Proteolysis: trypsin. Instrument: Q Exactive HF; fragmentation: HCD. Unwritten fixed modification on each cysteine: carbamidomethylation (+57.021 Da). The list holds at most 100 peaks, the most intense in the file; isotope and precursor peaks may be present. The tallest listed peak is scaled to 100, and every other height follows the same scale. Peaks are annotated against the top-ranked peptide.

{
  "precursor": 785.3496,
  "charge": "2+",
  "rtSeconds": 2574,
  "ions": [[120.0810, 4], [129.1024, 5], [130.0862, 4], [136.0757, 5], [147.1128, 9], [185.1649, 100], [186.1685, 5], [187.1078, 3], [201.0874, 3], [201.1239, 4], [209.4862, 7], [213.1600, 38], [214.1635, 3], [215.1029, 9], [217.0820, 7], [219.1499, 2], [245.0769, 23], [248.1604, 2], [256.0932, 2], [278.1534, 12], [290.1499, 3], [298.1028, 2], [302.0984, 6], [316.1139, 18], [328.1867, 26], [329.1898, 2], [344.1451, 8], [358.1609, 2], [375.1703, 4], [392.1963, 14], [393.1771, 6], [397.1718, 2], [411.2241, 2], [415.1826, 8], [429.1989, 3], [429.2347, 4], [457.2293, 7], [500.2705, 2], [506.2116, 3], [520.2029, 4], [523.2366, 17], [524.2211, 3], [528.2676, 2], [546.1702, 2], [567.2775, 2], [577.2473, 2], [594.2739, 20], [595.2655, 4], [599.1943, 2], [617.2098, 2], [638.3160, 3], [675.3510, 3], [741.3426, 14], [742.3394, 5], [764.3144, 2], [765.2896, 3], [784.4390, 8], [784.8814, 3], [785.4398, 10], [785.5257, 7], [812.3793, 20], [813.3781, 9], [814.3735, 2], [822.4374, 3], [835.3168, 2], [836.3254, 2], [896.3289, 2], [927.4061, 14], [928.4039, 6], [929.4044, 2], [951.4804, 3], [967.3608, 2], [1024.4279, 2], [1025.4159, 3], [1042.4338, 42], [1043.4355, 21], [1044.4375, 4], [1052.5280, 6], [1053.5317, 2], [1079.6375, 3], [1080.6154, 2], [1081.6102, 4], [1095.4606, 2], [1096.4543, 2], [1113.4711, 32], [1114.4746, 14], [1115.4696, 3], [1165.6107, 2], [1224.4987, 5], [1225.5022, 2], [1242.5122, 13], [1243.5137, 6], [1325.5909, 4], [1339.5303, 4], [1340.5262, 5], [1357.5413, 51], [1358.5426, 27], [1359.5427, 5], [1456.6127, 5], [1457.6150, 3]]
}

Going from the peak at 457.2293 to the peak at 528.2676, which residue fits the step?
It works out to 71.0383, which fits alanine (A) (residue mass 71.0371).

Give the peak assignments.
[(147.1128, "y1 +K"), (278.1534, "y2 +M"), (392.1963, "y3 +N"), (523.2366, "y4 +M"), (594.2739, "y5 +A"), (741.3426, "y6 +F"), (812.3793, "y7 +A"), (927.4061, "y8 +D"), (1042.4338, "y9 +N(+0.98)"), (1113.4711, "y10 +A"), (1242.5122, "y11 +E"), (1357.5413, "y12 +D"), (1456.6127, "y13 +V"), (213.1600, "b2 +IV"), (328.1867, "b3 +D"), (457.2293, "b4 +E"), (528.2676, "b5 +A"), (129.1024, "y1-H2O"), (130.0862, "y1-NH3"), (375.1703, "y3-NH3"), (506.2116, "y4-NH3"), (577.2473, "y5-NH3"), (1024.4279, "y9-H2O"), (1025.4159, "y9-NH3"), (1095.4606, "y10-H2O"), (1096.4543, "y10-NH3"), (1224.4987, "y11-H2O"), (1339.5303, "y12-H2O"), (185.1649, "a2"), (429.2347, "a4"), (500.2705, "a5"), (187.1078, "internal VD-CO"), (201.0874, "internal EA"), (215.1029, "internal VD"), (217.0820, "internal DE-CO"), (245.0769, "internal DE"), (290.1499, "internal AFA"), (298.1028, "internal DEA-H2O"), (302.0984, "internal AN(+0.98)D"), (316.1139, "internal DEA"), (344.1451, "internal VDE"), (415.1826, "internal VDEA"), (120.0810, "imm. F"), (186.1685, "a2 M+1"), (214.1635, "b2 M+1"), (329.1898, "b3 M+1"), (742.3394, "y6 M+1"), (813.3781, "y7 M+1"), (928.4039, "y8 M+1"), (929.4044, "y8 M+2"), (1043.4355, "y9 M+1"), (1044.4375, "y9 M+2"), (1114.4746, "y10 M+1"), (1115.4696, "y10 M+2"), (1225.5022, "y11-H2O M+1"), (1243.5137, "y11 M+1"), (1340.5262, "y12-H2O M+1"), (1358.5426, "y12 M+1"), (1359.5427, "y12 M+2"), (1457.6150, "y13 M+1")]

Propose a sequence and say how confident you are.
IVDEAN(+0.98)DAFAMNMK
Estimated confidence: 0.99

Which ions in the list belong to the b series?
b2, b3, b4 and b5.

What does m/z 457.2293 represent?
The signal at m/z 457.2293 is annotated b4: the first 4 residues (IVDE), charge 1+.

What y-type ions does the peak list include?
y1, y2, y3, y4, y5, y6, y7, y8, y9, y10, y11, y12 and y13.

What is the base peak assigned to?
m/z 185.1649 = a2; the first 2 residues (IV), charge 1+, minus CO.